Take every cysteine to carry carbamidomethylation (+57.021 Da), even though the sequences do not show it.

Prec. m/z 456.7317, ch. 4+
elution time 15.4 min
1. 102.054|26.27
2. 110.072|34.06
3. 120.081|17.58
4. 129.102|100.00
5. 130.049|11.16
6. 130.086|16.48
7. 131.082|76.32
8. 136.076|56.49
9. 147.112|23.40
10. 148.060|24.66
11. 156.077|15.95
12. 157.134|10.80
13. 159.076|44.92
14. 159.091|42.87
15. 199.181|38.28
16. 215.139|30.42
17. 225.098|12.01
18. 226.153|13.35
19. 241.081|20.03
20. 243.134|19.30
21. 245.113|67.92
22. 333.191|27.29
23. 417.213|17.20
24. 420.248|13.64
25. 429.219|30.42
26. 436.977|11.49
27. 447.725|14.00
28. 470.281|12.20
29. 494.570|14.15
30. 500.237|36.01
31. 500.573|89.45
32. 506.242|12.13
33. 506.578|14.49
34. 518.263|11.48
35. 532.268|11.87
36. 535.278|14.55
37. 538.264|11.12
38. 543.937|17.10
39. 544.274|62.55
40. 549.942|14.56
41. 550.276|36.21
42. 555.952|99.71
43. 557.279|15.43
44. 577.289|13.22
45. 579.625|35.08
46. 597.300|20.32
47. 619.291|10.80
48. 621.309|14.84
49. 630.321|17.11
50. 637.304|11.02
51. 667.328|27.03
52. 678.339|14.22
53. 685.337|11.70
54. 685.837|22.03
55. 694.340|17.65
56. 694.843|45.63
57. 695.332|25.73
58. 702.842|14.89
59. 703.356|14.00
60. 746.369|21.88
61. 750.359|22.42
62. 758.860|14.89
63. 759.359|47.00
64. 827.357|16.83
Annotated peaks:
| m/z | ion |
|---|---|
| 129.102 | y1-H2O |
| 130.086 | y1-NH3 |
| 131.082 | a2 |
| 136.076 | Imm-Y |
| 147.112 | y1 |
| 159.076 | b2 |
| 159.091 | Imm-W |
| 333.191 | y2 |
| 417.213 | y14^4 |
| 470.281 | int. ANRK |
| 532.268 | y13^3 |
| 555.952 | y14^3 |
| 579.625 | y15^3 |
| 597.300 | y4 |
| 746.369 | b14^2 |
| 827.357 | y6 |
Matches: {"SAANRKGPSKDDTYWK": "fairly confident"}
PTMs: none; Chemical formula: C79H122N24O26; Theoretical neutral mass: 1822.8962 Da; Explained intensity: 36%; Bonds covered: 7 of 15; Precursor neutral mass: 1822.898 Da

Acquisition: Experimental condition: run type: standard. Fragmentation used: HCD. No biological sample was used; the peptides were synthesised.